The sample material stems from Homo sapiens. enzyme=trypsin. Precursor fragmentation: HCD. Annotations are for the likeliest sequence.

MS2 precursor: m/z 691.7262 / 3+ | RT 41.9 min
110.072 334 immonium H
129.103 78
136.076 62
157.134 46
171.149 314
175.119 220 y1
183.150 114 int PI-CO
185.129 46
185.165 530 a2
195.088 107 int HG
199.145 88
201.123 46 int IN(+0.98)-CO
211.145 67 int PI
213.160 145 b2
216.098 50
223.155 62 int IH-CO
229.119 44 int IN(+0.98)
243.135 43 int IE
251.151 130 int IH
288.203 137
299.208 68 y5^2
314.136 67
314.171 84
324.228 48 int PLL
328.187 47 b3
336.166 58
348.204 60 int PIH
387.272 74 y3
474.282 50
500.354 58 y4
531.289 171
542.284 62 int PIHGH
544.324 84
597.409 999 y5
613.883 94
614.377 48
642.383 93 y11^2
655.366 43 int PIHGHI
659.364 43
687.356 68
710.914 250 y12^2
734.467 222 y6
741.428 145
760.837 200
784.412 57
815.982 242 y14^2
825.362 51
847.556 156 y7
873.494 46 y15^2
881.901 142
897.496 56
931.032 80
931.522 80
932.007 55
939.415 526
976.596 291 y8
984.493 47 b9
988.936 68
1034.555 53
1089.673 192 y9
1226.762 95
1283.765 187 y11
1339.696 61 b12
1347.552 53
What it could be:
#1 VIN(+0.98)DPIHGHIELHPLLVR, 0.99
Modified residues: deamidation on N3
Elemental formula: C95H153N27O25
Theoretical neutral mass: 2072.1531 Da
Error: +1.8 ppm
Share of listed intensity explained: 61%
Protein: Deoxynucleoside triphosphate triphosphohydrolase SAMHD1 (SAMHD1, Q9Y3Z3)
Residues: 117-134
Measured neutral mass: 2072.157 Da
Order not shown by the fragments: V1-I2, P5-I6, G8-H9, L16-V17